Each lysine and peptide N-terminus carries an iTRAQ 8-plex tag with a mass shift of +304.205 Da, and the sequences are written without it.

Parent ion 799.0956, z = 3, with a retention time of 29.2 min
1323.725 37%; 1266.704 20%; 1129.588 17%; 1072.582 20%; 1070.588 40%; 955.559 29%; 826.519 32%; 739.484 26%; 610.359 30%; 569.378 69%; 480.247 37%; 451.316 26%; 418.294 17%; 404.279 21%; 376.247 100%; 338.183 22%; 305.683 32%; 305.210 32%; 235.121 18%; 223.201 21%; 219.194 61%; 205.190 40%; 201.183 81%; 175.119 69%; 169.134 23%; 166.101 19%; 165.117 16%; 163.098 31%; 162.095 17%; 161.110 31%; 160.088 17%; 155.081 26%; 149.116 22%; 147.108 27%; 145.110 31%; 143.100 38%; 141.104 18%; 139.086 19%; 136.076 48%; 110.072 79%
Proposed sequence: APHYEGIGPVDESGIPIAIR, 90%
Mods: only the fixed ones
Theoretical neutral mass: 2394.2850 Da
Error: -8.4 ppm
Matched intensity: 56%
Labelled peaks:
1323.725 37% y13+; 1266.704 20% y12+; 1129.588 17% b8+; 1072.582 20% b7+; 1070.588 40% y10+; 955.559 29% y9+; 826.519 32% y8+; 739.484 26% y7+; 610.359 30% b3+; 569.378 69% y5+; 480.247 37% b6++; 451.316 26% unknown; 418.294 17% unknown; 404.279 21% unknown; 376.247 100% b1+; 338.183 22% unknown; 305.683 32% b3++; 305.210 32% whole tag; 235.121 18% PH internal; 223.201 21% unknown; 219.194 61% unknown; 205.190 40% unknown; 201.183 81% unknown; 175.119 69% y1+; 169.134 23% unknown; 166.101 19% unknown; 165.117 16% unknown; 163.098 31% unknown; 162.095 17% unknown; 161.110 31% unknown; 160.088 17% unknown; 155.081 26% GP internal; 149.116 22% unknown; 147.108 27% unknown; 145.110 31% unknown; 143.100 38% unknown; 141.104 18% unknown; 139.086 19% unknown; 136.076 48% immonium Y; 110.072 79% immonium H

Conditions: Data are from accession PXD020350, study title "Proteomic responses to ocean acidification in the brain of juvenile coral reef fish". Source organism: Acanthochromis polyacanthus. Experimental condition: material: whole brain; time: juvenile, 5 weeks old; extract: protein, tryptic peptides, SCX fractionated; mixed channels: control and elevated CO2 (short-term, long-term, inter-generational) for sensitive and tolerant parental phenotypes. The protease here was trypsin. The mass spectrometer used for acquisition was Q Exactive HF.